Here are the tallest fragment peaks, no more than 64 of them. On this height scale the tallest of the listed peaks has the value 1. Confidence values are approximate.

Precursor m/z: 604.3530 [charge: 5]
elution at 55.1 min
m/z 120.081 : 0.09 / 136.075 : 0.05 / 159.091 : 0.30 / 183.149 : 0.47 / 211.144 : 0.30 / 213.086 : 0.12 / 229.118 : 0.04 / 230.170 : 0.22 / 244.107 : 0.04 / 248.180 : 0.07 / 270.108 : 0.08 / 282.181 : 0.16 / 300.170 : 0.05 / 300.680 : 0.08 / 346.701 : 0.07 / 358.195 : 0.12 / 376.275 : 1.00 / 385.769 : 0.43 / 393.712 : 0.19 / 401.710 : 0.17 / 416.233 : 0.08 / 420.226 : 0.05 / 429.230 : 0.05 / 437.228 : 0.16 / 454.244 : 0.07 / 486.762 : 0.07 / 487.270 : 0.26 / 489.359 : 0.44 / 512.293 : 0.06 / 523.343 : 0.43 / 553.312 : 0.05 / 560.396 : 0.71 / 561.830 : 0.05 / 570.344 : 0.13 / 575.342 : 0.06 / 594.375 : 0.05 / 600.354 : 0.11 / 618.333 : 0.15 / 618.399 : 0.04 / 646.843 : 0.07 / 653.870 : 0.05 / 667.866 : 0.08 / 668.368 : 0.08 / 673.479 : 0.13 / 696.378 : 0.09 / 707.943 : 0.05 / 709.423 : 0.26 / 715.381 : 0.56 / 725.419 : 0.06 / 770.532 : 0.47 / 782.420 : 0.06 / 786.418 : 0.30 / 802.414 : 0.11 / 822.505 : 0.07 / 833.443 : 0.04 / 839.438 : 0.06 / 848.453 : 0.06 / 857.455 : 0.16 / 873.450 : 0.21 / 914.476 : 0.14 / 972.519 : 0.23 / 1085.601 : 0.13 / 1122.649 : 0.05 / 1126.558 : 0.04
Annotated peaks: 159.091: imm(W); 183.149: internal-PL-CO; 211.144: internal-PL; 213.086: internal-PD; 229.118: internal-LD; 230.170: tag ion; 244.107: internal-WG; 270.108: internal-GPD; 282.181: internal-PIA; 300.170: internal-LW; 376.275: y1; 385.769: y5^2+; 416.233: b2; 454.244: internal-PLWG; 487.270: b3; 489.359: y2; 553.312: internal-PLWGV; 560.396: y3; 570.344: internal-PDK[+229.1629]; 600.354: b4; 673.479: y4; 715.381: b5; 770.532: y5; 782.420: internal-PDPDK[+229.1629]; 786.418: b6; 839.438: b7-H2O; 848.453: b13^2+; 857.455: b7; 914.476: b8; 1126.558: b10
Assignment: [+229.1629]-ADALDAAGPDPDK[+229.1629]PLWGVPIAIK[+229.1629]
Match confidence: almost certain, 99%
Mods: a TMT 6/10/11-plex tag on the N-terminus, a TMT 6/10/11-plex tag on K13 and a TMT 6/10/11-plex tag on K23 | Elemental formula: C131[13C]12H228N29[15N]3O38 | Monoisotopic mass: 3016.7206 Da | Bond coverage: 14 of 22 | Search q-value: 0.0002 | Species: Oceanidesulfovibrio marinus | Observed mass: 3016.729 Da | Order not shown by the fragments: A1-D2, P9-D10, P11-K13, P14-V18

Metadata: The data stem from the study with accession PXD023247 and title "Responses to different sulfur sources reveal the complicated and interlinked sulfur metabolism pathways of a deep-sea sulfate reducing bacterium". Species sampled: Oceanidesulfovibrio marinus. Sample conditions: run type: fraction series; strain: CS1; material: cells. The digest was prepared with trypsin. Setup: Q Exactive Plus, HCD.